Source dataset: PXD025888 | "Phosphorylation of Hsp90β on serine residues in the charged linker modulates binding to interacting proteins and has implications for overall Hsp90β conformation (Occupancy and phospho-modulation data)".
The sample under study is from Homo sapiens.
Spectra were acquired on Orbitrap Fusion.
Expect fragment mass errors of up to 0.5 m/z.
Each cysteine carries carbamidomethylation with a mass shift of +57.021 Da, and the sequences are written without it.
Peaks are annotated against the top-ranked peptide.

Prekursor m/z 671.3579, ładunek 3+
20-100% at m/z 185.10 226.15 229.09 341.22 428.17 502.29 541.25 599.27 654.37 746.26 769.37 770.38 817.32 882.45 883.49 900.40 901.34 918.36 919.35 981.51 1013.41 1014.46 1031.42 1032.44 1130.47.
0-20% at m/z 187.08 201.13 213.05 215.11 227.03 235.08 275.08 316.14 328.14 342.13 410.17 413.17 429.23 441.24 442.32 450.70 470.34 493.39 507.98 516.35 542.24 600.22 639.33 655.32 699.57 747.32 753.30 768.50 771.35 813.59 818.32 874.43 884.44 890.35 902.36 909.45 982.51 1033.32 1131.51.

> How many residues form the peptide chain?
18 residues long.

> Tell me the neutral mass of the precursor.
(m/z − 1.00728) × 3 = 2011.052 Da.

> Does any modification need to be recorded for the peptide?
Yes. What should be reported: a heavy SILAC label on K18.

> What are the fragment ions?
| m/z | ion |
|---|---|
| 226.15 | y2 |
| 341.22 | y3 |
| 428.17 | y4 |
| 541.25 | y5 |
| 654.37 | y6 |
| 769.37 | y7 |
| 882.45 | y8 |
| 981.51 | y9 |
| 599.27 | b5 |
| 746.26 | b6 |
| 817.32 | b7 |
| 918.36 | b8 |
| 1031.42 | b9 |
| 516.35 | b9(2+) |
| 1130.47 | b10 |
| 410.17 | y4-H2O |
| 900.40 | b8-H2O |
| 1013.41 | b9-H2O |
| 890.35 | a8 |
| 429.23 | y4+i |
| 542.24 | y5+i |
| 600.22 | b5+i |
| 655.32 | y6+i |
| 747.32 | b6+i |
| 770.38 | y7+i |
| 818.32 | b7+i |
| 883.49 | y8+i |
| 901.34 | b8-H2O+i |
| 919.35 | b8+i |
| 982.51 | y9+i |
| 1014.46 | b9-H2O+i |
| 1032.44 | b9+i |
| 1131.51 | b10+i |

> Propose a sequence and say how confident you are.
FNAHEFATLVIDILSDAK[Label:13C(6)15N(2)] (99%)

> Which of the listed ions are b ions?
b5, b6, b7, b8, b9 and b10.

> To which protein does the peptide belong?
ARF GTPase-activating protein GIT2 (GIT2, Q14161), residues 337 to 354.

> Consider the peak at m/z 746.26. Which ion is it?
At m/z 746.26: b6, corresponding to the first 6 residues (FNAHEF), charge 1+.

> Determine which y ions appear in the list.
y2, y3, y4, y5, y6, y7, y8 and y9.